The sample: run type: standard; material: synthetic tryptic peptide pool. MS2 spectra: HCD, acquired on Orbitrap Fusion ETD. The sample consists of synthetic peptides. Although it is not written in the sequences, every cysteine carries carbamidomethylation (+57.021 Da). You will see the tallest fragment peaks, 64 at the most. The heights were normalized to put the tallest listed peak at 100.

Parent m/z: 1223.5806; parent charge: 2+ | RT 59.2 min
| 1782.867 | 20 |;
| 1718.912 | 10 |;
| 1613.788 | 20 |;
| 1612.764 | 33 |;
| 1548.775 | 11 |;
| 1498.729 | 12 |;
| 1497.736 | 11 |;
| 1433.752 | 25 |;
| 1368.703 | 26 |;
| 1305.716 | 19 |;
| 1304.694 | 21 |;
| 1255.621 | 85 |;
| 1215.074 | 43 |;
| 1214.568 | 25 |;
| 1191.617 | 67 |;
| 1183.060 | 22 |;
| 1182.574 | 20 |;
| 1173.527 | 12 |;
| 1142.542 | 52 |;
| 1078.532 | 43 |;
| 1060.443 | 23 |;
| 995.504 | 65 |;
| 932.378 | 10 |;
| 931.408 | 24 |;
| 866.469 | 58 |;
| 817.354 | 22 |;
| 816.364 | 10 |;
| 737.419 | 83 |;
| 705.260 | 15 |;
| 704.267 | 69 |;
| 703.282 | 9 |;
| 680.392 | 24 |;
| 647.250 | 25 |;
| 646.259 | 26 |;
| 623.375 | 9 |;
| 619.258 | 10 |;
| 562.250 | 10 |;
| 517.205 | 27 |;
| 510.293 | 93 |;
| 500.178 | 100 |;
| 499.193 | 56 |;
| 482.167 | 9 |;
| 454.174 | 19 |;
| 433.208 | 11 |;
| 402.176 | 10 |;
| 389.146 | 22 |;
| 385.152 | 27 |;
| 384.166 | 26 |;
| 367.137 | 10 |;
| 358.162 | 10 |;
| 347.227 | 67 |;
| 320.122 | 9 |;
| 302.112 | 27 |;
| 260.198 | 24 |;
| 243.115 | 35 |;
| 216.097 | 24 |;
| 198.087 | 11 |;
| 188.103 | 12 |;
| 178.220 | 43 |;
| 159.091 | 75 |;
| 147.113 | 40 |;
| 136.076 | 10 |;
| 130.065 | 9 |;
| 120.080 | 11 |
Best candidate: QSWDFGLDEILM[Oxidation]EEGGIYSLK, very high, 99%
Modified residues: oxidation on M12; Elemental formula: C110H164N24O37S; Error: +2.3 ppm; Matched intensity: 89%; Observed mass: 2445.147 Da; Residues the ladder does not order: Q1-S2, G6-L7
What each peak is: 120.08 -> imm F, 136.08 -> imm Y, 147.11 -> y(1), 159.09 -> imm W, 188.10 -> a(2), 198.09 -> b(2)-H2O, 216.10 -> b(2), 260.20 -> y(2), 302.11 -> internal-WD, 320.12 -> internal-DFG, 347.23 -> y(3), 358.16 -> internal-LDE, 384.17 -> b(3)-H2O, 385.15 -> b(3)-NH3, 389.15 -> internal-SWD, 402.18 -> b(3), 433.21 -> internal-DFGL, 499.19 -> b(4)-H2O, 500.18 -> b(4)-NH3, 510.29 -> y(4), 517.21 -> b(4), 623.38 -> y(5), 646.26 -> b(5)-H2O, 647.25 -> b(5)-NH3, 680.39 -> y(6), 703.28 -> b(6)-H2O, 704.27 -> b(6)-NH3, 705.26 -> b(6)-NH3 M+1, 737.42 -> y(7), 816.36 -> b(7)-H2O, 817.35 -> b(7)-NH3, 866.47 -> y(8), 931.41 -> b(8)-H2O, 932.38 -> b(8)-NH3, 995.50 -> y(9), 1060.44 -> b(9)-H2O, 1078.53 -> y(10)-CH4SO, 1142.54 -> y(10), 1173.53 -> b(10)-H2O, 1191.62 -> y(11)-CH4SO, 1214.57 -> precursor-H2O^2, 1215.07 -> precursor-NH3^2, 1255.62 -> y(11), 1304.69 -> y(12)-CH4SO, 1305.72 -> y(12)-CH4SO M+1, 1368.70 -> y(12), 1433.75 -> y(13)-CH4SO, 1497.74 -> y(13), 1498.73 -> y(13) M+1, 1548.78 -> y(14)-CH4SO, 1612.76 -> y(14), 1613.79 -> y(14) M+1, 1782.87 -> y(16)